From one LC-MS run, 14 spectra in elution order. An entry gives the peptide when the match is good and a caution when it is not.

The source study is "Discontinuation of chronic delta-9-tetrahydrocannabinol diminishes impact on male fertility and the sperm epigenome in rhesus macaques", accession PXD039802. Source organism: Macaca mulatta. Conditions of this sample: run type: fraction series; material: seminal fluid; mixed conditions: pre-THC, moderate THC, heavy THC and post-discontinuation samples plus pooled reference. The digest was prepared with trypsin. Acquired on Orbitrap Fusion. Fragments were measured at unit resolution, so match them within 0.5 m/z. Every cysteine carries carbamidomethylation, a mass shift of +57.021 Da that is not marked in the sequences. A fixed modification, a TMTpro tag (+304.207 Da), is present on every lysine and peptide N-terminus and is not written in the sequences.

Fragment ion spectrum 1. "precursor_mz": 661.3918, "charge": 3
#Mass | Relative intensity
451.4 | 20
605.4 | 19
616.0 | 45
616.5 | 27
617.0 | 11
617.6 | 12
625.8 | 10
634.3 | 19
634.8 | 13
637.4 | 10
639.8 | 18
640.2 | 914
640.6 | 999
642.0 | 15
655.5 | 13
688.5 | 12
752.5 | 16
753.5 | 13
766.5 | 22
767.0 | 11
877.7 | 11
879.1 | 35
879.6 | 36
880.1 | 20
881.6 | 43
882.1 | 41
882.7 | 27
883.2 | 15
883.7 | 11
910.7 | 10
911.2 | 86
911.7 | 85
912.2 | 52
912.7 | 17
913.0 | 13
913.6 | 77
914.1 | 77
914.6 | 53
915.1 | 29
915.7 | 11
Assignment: ATQM(ox)PSYKK
Confidence: strong
Ions assigned:
y1: 451.4
y5^2: 616.0
b8^2: 766.5

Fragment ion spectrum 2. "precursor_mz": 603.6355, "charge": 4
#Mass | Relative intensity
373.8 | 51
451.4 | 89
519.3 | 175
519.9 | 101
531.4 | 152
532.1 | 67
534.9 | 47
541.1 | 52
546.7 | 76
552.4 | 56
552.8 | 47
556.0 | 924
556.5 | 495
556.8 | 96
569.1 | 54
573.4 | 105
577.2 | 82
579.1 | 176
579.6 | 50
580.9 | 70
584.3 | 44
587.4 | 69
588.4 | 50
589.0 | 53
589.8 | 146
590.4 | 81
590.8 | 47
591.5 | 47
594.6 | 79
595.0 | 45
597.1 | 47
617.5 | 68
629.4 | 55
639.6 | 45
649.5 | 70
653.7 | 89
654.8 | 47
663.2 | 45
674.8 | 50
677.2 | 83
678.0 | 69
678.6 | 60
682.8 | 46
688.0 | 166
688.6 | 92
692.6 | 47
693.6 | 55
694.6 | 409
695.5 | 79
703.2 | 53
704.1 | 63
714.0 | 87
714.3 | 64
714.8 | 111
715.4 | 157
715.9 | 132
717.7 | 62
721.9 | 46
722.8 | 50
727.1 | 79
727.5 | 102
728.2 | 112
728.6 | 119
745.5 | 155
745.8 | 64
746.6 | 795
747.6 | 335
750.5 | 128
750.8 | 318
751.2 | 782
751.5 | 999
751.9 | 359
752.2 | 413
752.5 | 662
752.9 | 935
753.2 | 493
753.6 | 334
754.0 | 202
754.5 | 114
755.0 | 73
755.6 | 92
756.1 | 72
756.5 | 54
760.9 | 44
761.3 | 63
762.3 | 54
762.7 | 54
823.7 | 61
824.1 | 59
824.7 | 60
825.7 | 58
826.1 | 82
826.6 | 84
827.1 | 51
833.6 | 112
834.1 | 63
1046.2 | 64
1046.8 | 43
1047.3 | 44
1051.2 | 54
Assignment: GQDKPVKPPTK
Confidence: very strong
Ions assigned:
y1: 451.4
b4^2: 519.3
y2: 552.4
b7^3: 556.0
a3: 577.2
y5^2: 589.8
y3: 649.5
y7^2: 688.0
y4: 746.6
y4 iso1: 747.6
b7^2: 833.6

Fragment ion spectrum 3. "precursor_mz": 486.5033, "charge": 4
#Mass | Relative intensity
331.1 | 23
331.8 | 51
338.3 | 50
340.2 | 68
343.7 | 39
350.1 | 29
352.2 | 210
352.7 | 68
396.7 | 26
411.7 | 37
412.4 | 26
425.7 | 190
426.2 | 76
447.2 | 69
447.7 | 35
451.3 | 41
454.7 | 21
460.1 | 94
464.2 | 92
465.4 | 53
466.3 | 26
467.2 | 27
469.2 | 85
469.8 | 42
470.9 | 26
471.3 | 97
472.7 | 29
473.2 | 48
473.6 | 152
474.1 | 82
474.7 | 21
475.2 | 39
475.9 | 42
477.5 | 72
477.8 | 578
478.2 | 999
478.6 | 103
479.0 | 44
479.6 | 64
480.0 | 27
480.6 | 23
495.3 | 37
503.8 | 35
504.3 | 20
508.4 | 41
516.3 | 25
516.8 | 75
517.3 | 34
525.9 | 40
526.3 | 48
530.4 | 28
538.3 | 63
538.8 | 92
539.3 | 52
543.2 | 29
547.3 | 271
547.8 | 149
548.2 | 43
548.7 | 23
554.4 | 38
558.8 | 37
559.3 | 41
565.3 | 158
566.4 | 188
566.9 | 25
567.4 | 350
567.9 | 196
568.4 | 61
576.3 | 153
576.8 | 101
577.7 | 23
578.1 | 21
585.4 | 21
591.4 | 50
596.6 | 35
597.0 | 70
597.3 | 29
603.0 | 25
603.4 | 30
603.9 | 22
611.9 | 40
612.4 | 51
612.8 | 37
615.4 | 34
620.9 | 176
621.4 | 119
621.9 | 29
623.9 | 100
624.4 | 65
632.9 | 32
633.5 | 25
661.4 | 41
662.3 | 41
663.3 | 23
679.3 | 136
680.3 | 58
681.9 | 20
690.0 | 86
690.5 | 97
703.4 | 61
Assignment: MEFMYSGVENK
Confidence: strong
Ions assigned:
y5^2: 425.7
y1: 451.3
y6^2: 469.2
y2 or b2: 565.3
y9^2 or b9^2: 690.0

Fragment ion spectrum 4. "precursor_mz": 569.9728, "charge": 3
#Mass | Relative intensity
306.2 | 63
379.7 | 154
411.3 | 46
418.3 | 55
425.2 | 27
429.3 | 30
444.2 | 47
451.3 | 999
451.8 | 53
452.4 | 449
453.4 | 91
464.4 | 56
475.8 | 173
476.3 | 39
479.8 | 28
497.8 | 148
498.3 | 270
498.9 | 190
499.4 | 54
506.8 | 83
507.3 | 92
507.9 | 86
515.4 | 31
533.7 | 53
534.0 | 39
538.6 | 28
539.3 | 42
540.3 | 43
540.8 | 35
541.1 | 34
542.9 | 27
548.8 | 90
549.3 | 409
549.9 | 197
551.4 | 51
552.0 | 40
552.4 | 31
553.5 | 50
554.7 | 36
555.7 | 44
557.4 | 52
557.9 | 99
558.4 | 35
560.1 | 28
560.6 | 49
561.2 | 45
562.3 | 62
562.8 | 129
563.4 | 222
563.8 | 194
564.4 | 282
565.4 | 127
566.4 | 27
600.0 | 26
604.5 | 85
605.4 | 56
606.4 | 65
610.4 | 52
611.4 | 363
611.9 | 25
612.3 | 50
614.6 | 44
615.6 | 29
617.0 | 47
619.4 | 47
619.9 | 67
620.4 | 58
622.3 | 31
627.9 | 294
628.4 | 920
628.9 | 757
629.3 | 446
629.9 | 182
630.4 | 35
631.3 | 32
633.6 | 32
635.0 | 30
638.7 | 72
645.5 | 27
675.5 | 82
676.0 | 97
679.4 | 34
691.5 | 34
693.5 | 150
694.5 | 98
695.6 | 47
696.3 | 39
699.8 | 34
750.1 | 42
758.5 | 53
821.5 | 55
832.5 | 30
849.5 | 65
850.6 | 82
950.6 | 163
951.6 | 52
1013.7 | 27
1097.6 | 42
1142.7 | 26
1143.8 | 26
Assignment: WSTAAEFCK
Confidence: very strong
Ions assigned:
y3^2: 379.7
y1: 451.3
b6^2: 475.8
b7^2: 549.3
y2: 611.4
b3: 679.4
y3: 758.5
b5: 821.5
b6: 950.6
b6 iso1: 951.6
b7: 1097.6

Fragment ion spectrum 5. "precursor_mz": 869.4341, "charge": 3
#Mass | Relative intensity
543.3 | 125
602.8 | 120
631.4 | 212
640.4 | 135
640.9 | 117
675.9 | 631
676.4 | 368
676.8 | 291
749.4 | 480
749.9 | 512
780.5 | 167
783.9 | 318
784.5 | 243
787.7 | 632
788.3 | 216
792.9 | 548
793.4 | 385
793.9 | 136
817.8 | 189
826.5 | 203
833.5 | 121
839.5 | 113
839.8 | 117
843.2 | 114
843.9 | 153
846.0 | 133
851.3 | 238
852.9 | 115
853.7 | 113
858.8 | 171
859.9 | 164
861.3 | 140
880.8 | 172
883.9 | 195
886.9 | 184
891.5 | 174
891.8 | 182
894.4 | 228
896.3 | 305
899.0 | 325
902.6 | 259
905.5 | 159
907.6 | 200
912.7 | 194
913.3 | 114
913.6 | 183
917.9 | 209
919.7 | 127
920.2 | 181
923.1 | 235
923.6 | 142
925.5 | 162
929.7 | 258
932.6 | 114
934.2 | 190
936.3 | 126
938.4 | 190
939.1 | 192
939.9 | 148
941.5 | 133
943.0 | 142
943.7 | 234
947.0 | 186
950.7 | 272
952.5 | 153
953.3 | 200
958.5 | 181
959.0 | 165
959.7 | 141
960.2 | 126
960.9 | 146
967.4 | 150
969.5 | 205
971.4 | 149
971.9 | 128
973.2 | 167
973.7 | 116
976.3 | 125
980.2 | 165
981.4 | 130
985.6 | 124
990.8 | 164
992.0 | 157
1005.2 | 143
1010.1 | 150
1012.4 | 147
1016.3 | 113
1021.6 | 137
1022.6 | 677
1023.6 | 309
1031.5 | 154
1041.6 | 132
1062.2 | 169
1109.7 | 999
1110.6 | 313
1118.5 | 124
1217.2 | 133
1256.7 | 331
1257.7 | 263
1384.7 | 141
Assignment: THLYVCGSGAFSPVCTYLNR
Confidence: very strong
Ions assigned:
b2: 543.3
b10^2: 675.9
b11^2: 749.4
b12-H2O^2: 783.9
b12^2: 792.9
y6: 826.5
y16^2: 894.4
y7: 925.5
y17^2: 976.3
b16^2: 1021.6
y8: 1022.6
y8 iso1: 1023.6
y9: 1109.7
y9 iso1: 1110.6
y10: 1256.7
y10 iso1: 1257.7
y12: 1384.7

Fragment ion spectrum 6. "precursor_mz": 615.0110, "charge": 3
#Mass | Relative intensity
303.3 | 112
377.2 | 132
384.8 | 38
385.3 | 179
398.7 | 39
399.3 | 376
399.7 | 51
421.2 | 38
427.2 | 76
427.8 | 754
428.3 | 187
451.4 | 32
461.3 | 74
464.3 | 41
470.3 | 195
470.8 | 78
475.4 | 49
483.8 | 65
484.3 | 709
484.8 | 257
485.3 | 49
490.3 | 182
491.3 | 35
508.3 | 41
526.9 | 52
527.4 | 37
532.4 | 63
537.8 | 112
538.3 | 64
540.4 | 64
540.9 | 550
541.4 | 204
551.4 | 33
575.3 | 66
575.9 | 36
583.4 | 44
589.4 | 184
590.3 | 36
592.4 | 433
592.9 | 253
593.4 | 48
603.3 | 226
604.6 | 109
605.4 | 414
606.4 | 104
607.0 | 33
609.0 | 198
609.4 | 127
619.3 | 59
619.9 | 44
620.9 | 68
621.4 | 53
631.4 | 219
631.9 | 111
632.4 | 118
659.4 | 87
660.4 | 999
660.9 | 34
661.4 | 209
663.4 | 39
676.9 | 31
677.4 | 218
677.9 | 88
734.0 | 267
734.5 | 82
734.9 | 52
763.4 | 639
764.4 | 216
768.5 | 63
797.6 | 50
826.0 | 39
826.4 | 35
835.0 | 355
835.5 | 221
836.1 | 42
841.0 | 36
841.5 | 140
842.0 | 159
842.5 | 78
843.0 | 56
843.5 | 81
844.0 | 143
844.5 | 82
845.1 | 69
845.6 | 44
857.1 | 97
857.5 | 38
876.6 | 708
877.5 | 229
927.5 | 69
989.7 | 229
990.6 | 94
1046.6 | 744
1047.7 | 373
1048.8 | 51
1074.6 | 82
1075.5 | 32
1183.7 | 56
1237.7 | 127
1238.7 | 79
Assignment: GVAGAHGLLCLLSDR
Confidence: very strong
Ions assigned:
y3: 377.2
b6^2: 399.3
b7^2: 427.8
b2: 461.3
b8^2: 484.3
y4: 490.3
y4 iso1: 491.3
b3: 532.4
b9^2: 540.9
b4: 589.4
b4 iso1: 590.3
y10^2: 592.4
y5: 603.3
prec-H2O^3: 609.0
b10^2: 620.9
b5: 660.4
b11^2: 677.4
b12^2: 734.0
y6: 763.4
y6 iso1: 764.4
b6: 797.6
b14^2: 835.0
y7: 876.6
y7 iso1: 877.5
y8: 989.7
y8 iso1: 990.6
y9: 1046.6
y9 iso1: 1047.7
y10: 1183.7
y11-NH3: 1237.7
y11-NH3 iso1: 1238.7

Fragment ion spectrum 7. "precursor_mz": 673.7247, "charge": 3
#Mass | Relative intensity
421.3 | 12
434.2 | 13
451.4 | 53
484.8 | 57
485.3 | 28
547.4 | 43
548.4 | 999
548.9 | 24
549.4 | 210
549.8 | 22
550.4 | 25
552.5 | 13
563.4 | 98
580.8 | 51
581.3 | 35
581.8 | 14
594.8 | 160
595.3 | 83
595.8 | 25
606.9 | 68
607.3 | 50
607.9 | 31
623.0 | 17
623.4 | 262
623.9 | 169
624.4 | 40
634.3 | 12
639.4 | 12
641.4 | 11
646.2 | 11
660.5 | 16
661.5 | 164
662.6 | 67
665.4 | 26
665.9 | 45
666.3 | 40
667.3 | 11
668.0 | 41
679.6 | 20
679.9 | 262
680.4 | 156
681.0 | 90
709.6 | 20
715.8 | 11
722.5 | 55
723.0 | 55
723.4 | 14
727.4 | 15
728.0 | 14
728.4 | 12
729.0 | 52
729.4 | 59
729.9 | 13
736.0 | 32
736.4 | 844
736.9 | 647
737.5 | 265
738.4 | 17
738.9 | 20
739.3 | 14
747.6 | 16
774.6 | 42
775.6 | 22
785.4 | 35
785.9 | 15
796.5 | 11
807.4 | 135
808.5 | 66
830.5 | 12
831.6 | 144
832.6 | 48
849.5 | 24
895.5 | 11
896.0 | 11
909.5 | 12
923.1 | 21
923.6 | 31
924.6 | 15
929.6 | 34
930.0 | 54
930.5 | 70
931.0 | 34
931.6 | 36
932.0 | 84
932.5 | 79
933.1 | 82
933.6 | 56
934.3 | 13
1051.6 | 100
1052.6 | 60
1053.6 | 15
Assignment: ELNLNNIENIPK
Confidence: weak
Ions assigned:
y1: 451.4
b2: 547.4
y2: 548.4
y3 or b3: 661.5
y9^2 or b9^2: 679.9
b10^2: 736.4
b4: 774.6

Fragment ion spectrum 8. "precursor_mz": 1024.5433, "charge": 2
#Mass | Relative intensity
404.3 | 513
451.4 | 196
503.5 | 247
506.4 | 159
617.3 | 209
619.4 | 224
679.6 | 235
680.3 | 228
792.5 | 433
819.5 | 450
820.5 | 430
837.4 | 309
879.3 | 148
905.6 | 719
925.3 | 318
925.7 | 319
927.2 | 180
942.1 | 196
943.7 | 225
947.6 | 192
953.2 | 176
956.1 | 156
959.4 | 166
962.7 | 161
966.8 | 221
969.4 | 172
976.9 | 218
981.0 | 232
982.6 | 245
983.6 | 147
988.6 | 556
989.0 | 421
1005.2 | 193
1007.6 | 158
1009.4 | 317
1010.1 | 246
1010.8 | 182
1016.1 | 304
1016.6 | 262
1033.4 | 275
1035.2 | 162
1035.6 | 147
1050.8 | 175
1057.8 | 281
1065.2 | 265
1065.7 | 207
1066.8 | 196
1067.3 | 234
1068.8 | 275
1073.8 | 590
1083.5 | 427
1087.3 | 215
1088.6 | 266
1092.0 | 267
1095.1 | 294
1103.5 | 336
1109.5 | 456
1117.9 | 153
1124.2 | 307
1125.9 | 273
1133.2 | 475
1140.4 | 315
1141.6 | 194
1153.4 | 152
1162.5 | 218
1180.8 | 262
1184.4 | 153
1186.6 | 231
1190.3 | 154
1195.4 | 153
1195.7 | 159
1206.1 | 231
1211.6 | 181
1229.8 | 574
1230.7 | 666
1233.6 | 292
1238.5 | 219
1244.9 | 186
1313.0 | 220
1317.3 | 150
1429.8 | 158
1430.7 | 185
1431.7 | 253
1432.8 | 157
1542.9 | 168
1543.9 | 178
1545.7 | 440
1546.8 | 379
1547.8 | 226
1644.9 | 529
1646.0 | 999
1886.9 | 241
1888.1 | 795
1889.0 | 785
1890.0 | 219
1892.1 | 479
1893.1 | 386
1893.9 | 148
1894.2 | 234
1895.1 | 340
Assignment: VVNSDYTQFALMLSR
Confidence: very strong
Ions assigned:
b1: 404.3
b2: 503.5
y4: 506.4
b3: 617.3
y5: 619.4
b5: 819.5
y7: 837.4
y8-H2O: 947.6
b6: 982.6
b6 iso1: 983.6
b7-H2O: 1065.7
b7: 1083.5
b8: 1211.6
y10: 1229.8
b10: 1429.8
y12: 1431.7
y12 iso1: 1432.8
b11: 1542.9
b11 iso1: 1543.9
y13: 1545.7
y13 iso1: 1546.8
y14: 1644.9

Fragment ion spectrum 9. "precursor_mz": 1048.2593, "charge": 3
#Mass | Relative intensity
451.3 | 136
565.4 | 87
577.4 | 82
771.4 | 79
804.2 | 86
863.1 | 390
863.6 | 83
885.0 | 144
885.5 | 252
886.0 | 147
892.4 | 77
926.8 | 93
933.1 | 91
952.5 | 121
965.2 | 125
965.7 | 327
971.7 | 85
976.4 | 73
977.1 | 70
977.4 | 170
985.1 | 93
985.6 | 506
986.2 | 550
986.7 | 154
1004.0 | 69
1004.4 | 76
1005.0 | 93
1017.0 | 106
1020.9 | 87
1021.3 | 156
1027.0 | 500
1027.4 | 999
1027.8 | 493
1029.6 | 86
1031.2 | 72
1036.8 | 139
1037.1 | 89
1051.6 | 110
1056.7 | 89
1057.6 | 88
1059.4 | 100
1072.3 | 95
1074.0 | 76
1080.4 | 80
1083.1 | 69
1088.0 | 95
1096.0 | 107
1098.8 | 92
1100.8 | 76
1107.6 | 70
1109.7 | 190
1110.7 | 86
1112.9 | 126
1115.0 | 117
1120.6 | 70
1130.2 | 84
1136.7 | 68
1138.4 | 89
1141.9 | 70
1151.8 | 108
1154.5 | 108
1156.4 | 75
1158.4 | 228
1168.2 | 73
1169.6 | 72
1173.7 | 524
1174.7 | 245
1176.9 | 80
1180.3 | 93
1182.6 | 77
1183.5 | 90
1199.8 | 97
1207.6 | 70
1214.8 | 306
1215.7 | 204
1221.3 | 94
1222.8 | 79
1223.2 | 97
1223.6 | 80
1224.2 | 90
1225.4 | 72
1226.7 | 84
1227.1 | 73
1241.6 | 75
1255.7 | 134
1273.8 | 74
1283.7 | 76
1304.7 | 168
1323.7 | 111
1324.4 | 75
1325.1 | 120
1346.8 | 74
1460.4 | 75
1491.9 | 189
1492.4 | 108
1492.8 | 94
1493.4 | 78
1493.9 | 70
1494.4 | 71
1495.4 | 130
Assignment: FLEEEVYPLLKPYESVM(ox)K
Confidence: very strong
Ions assigned:
y1: 451.3
b2: 565.4
b5: 952.5
y11^2: 965.2
b11^2: 985.6
b6: 1051.6
y7: 1173.7
y7 iso1: 1174.7
b14^2: 1180.3
b7: 1214.8
b7 iso1: 1215.7
b15^2: 1223.6
a8: 1283.7

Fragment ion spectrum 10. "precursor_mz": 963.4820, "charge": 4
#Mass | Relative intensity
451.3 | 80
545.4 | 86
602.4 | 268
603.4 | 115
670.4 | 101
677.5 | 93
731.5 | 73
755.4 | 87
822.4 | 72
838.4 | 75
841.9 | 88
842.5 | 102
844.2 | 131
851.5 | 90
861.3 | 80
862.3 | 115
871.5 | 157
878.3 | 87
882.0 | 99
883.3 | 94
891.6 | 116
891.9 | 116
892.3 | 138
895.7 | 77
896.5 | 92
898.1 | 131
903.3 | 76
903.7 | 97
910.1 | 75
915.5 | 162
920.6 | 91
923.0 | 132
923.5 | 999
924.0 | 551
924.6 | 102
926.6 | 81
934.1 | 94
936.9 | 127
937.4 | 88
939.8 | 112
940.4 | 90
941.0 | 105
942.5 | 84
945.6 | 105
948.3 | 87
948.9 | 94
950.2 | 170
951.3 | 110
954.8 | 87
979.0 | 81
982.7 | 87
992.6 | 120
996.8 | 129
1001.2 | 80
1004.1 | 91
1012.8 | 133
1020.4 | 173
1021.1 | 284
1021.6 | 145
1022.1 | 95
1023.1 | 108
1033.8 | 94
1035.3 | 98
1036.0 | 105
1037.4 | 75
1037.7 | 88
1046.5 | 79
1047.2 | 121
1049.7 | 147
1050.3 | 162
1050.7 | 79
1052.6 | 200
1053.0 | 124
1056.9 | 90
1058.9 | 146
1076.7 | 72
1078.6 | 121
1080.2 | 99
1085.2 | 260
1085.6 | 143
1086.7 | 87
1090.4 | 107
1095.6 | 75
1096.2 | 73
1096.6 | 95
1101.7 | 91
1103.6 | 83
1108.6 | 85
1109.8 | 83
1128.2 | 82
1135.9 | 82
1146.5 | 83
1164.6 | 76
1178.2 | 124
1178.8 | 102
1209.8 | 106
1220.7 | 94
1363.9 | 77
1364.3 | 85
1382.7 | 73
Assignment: IQVFDKDTGEWLGAWNNCFTEEGPSSVR
Confidence: strong
Ions assigned:
y5: 545.4
y6: 602.4
y6 iso1: 603.4
b6^2: 670.4
y7: 731.5
y14^2: 841.9
y18-H2O^2: 1046.5
b13^2: 1049.7
b14^2: 1085.2
y10: 1108.6
b15^2: 1178.2
y12: 1382.7

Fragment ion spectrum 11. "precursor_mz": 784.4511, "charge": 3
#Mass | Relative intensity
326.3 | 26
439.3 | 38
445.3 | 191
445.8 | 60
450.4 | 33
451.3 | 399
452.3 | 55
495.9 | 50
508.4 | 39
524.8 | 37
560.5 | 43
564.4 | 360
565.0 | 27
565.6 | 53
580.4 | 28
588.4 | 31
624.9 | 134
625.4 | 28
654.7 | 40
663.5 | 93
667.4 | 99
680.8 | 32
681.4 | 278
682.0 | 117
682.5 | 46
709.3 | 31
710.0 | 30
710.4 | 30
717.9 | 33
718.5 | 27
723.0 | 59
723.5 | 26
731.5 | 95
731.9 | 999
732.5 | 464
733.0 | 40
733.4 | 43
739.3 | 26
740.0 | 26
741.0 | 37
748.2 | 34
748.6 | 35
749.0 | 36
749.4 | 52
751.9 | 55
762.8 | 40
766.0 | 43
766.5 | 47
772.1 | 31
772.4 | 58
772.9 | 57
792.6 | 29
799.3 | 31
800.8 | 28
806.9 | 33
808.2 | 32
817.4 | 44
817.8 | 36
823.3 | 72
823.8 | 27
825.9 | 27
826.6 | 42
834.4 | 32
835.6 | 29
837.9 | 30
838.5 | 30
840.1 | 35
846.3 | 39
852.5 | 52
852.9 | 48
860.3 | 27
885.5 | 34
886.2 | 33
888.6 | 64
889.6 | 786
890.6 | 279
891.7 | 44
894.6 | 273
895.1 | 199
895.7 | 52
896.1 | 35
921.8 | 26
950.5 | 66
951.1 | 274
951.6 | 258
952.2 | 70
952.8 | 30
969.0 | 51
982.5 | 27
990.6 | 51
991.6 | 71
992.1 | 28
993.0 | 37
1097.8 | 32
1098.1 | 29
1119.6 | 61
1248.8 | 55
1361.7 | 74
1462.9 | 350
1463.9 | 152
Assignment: VALCNWAELTPEVLK
Confidence: very strong
Ions assigned:
y5^2: 445.3
y1: 451.3
y1 iso1: 452.3
y2: 564.4
b3: 588.4
b8^2: 624.9
y3: 663.5
b9^2: 681.4
b10^2: 731.9
b4: 748.6
y4: 792.6
y5: 889.6
y5 iso1: 890.6
b13^2: 894.6
b14^2: 951.1
y6: 990.6
b7: 1119.6
b8: 1248.8
b9: 1361.7
b10: 1462.9
b10 iso1: 1463.9

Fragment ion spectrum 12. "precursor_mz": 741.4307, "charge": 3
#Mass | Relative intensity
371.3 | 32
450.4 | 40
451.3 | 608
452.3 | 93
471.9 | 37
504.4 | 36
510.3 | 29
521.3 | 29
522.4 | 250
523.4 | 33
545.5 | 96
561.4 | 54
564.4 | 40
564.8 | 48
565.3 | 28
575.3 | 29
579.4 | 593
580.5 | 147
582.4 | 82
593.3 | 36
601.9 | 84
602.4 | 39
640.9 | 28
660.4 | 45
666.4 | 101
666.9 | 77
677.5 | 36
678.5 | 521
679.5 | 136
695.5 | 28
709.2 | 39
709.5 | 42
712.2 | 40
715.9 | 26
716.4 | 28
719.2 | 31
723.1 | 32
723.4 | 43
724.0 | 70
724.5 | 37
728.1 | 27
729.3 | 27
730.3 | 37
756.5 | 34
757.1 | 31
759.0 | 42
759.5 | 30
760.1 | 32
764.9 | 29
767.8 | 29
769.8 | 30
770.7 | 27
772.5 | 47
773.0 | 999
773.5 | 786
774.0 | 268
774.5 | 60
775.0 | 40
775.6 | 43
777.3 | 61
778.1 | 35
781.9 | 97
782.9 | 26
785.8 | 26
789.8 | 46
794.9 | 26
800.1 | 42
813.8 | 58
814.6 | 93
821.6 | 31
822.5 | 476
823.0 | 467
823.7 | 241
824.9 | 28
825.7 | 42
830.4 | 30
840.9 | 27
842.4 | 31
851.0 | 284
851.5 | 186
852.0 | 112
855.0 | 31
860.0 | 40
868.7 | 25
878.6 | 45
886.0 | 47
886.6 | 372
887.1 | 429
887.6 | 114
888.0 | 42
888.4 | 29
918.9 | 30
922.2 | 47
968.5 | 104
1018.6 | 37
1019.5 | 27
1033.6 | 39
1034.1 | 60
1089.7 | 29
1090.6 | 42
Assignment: SEPWTLALENVVGAK
Confidence: very strong
Ions assigned:
y1: 451.3
y1 iso1: 452.3
b2: 521.3
y2: 522.4
y2 iso1: 523.4
b7^2: 545.5
y3: 579.4
y3 iso1: 580.5
b8^2: 601.9
b9^2: 666.4
y4: 678.5
y4 iso1: 679.5
b11^2: 773.0
b12^2: 822.5
b13^2: 851.0
b14^2: 886.6
b6: 1018.6
b6 iso1: 1019.5
b7: 1089.7

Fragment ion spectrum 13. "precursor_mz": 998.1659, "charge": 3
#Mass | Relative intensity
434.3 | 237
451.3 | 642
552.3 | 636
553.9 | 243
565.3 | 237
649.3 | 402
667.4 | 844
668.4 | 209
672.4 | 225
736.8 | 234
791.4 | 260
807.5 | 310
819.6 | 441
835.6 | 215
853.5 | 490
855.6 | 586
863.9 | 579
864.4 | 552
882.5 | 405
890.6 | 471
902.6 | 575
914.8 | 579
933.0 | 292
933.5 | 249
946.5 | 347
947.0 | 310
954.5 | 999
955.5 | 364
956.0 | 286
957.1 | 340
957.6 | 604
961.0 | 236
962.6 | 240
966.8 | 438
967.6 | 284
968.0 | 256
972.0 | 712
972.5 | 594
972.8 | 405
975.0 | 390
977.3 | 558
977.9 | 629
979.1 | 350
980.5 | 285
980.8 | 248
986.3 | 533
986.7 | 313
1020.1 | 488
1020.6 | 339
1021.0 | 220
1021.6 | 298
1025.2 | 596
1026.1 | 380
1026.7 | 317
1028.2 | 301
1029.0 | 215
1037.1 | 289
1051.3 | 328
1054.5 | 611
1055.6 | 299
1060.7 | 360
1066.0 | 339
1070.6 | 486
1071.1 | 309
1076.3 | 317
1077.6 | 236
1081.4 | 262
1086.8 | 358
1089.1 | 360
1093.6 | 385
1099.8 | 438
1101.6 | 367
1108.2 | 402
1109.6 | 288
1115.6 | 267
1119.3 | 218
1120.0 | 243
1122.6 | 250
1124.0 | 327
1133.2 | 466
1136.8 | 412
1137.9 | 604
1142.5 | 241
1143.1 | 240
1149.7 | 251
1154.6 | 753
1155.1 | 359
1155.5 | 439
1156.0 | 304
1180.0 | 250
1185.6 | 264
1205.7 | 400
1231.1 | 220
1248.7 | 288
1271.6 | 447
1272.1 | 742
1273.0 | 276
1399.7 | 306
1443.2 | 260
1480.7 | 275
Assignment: GNPVFTGEVDCTYFFTWDTK
Confidence: very strong
Ions assigned:
y1-NH3: 434.3
y1: 451.3
y2: 552.3
y3: 667.4
y3 iso1: 668.4
b4: 672.4
b12^2: 791.4
y4: 853.5
b14^2: 946.5
y5: 954.5
y5 iso1: 955.5
b15^2: 1020.1
y14^2: 1037.1
b16^2: 1070.6
y6: 1101.6
b9: 1205.7
y7: 1248.7
b19^2: 1272.1
b11: 1480.7

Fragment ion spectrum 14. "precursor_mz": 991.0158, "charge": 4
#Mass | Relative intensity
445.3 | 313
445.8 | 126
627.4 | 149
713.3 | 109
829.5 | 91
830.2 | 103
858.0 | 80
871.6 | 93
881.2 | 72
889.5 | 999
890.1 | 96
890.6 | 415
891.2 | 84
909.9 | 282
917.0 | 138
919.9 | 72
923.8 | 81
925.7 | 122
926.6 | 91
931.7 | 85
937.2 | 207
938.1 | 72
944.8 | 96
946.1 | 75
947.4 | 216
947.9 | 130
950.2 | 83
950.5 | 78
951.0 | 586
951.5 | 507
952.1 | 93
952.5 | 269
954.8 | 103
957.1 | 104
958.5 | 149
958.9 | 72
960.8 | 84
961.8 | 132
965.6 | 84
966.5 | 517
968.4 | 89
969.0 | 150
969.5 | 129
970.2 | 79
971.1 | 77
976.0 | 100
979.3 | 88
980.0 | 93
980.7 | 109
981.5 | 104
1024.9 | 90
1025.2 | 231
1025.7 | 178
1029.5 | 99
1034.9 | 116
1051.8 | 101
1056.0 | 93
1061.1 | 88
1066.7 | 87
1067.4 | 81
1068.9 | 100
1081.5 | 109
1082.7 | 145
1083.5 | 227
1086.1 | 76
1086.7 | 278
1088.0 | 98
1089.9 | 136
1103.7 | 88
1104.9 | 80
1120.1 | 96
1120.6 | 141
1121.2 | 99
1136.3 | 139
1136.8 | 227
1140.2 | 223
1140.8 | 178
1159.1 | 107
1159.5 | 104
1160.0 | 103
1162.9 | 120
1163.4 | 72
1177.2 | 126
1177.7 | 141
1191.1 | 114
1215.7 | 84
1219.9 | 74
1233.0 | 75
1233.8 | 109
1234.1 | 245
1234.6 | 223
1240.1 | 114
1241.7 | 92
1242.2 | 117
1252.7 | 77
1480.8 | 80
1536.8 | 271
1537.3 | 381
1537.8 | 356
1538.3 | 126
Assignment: NSPDTNKYEGWPELLEMEGCLPPKPF
Confidence: strong
Ions assigned:
y5^2: 445.3
b9^2: 829.5
b10^2: 858.0
y5: 889.5
b11^2: 951.0
b14^2 or y23^3: 1120.6
b15^2: 1177.2
y8: 1219.9
b16^2: 1241.7
b21^2: 1536.8